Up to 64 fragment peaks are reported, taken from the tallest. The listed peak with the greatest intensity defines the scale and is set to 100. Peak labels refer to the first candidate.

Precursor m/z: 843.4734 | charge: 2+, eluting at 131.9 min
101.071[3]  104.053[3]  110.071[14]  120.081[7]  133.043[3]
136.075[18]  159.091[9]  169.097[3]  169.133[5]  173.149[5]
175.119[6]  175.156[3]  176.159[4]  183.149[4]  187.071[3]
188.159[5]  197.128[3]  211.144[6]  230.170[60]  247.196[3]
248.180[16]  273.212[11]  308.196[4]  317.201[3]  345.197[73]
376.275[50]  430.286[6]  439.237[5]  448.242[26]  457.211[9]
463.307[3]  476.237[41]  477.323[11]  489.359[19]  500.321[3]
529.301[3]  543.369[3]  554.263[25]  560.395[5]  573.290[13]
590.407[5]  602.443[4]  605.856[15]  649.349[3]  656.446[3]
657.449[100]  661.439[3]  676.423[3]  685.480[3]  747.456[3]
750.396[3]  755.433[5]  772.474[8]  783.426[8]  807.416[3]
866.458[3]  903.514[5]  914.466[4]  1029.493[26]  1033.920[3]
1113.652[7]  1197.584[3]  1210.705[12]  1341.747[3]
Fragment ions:
104.053,imm. M
169.097,internal-PA
183.149,internal-PL-CO
211.144,internal-PL
230.170,whole tag
308.196,internal-PPL
317.201,a1
345.197,b1
376.275,y1
439.237,internal-MPPL
448.242,a2
457.211,internal-PLMD
476.237,b2
489.359,y2
543.369,y3-NH3
554.263,internal-PPLMD
560.395,y3
573.290,b3
605.856,y9^2
657.449,y4
755.433,a5
772.474,y5
783.426,b5
903.514,y6
914.466,b6
1029.493,b7
1113.652,y8
1197.584,b9
1210.705,y9
1341.747,y10
Shortlist: {"(tmt)-DMPPLMDPALK(tmt)": "99%"}
Chemical formula: C70[13C]8H130N14[15N]2O20S2; Error: +1.5 ppm; Cleavages seen: 9 of 10; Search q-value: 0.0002; Protein match: Glutathione S-transferase theta-3 (Gstt3, Q99L20)
Probably mixed in: (tmt)-GTGFGTGSTASGWDVEQALTK(tmt) (3+, m/z 843.44): y2 477.323, y3 590.407, b5 649.349, y4 661.439, b6 750.396, b7 807.416

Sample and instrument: Sample origin: Mus musculus. Sample conditions: material: primary lung fibroblasts; tmt channels: control, hypoosmotic, hyperosmotic, low temperature, high temperature (duplicates) mixed in one run. The proteins underwent trypsin digestion. Acquisition: HCD on Q Exactive.